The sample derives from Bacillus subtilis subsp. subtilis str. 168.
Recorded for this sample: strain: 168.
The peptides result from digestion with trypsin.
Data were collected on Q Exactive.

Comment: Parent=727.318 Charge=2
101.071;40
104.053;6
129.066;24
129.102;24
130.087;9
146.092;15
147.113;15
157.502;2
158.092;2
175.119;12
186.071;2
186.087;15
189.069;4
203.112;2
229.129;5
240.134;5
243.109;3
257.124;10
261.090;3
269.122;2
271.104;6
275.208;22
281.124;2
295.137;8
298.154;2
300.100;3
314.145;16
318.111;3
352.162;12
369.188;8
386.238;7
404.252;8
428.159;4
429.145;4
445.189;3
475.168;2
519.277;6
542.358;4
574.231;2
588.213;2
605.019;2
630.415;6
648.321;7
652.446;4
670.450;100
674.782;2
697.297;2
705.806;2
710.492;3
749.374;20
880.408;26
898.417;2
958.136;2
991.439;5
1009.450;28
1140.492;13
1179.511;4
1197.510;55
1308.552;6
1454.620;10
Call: AGQGMEMTEDEKK 99%
Formula: C57H96N16O24S2
Backbone bonds with an ion: 11 of 12
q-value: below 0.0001
Labelled peaks: y1 147.113, y2 275.208, y3 404.252, y4 519.277, y5 648.321, y6 749.374, y7 880.408, y8 1009.450, y9 1140.492, y10 1197.510, b2 129.066, b3 257.124, b4 314.145, b5 445.189, b6 574.231, y1-H2O 129.102, y1-NH3 130.087, y3-H2O 386.238, y8-H2O 991.439, y10-H2O 1179.511, y11-NH3 1308.552, b5-NH3 428.159, a2 101.071, a3 229.129, internal GQ-CO 158.092, internal GQ 186.087, internal GM 189.069, internal GQG 243.109, internal ME 261.090, internal GME-H2O 300.100, internal GME 318.111, internal TEDE 475.168, Imm-M 104.053